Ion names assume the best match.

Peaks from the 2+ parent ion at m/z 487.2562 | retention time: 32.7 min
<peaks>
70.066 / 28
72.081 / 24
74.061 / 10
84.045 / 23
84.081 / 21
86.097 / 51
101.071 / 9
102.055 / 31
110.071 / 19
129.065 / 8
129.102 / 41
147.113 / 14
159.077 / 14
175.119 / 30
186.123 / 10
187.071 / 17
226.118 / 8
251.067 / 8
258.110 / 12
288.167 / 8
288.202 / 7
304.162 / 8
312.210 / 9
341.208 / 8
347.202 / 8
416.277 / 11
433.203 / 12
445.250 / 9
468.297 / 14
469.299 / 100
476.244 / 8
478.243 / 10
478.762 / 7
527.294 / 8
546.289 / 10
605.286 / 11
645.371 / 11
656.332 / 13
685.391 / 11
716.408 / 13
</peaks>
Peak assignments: 175.119 [y1], 72.081 [immonium V], 84.045 [immonium Q-NH3], 187.071 [b2], 159.077 [a2], 716.408 [y7], 258.110 [b3], 645.371 [y6], 478.243 [precursor-H2O²⁺], 74.061 [immonium T], 445.250 [y4], 101.071 [immonium Q], 527.294 [y5-NH3]
Match: DAAATVAAQR
Conf.: confident, 99%
PTMs: none
Share of listed intensity explained: 28%
Bond coverage: 5 of 9
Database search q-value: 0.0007
Source protein: Angiomotin (AMOT, Q4VCS5)
Position in protein: 697-706
Organism: Homo sapiens
Neutral mass: 972.498 Da
Cleavage: one end was not made by the enzyme
Order taken from the database: D1-A2, T5-V6, A7-Q9

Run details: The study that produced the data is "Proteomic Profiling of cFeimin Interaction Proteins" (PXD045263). The sample derives from Homo sapiens. Conditions of this sample: strain: HSkMC; material: skeletal muscle cells; genotype: overexpression of Flag-tagged cFeimin; treatment: adenoviral infection; bait Flag-cFeimin; time: 48 h differentiation; extract: anti-Flag (DYKDDDK) agarose pull-down; fraction: gel region 75-150 kDa. The protein sample was treated with trypsin for digestion. Fragment spectra were generated by HCD and measured on Orbitrap Fusion.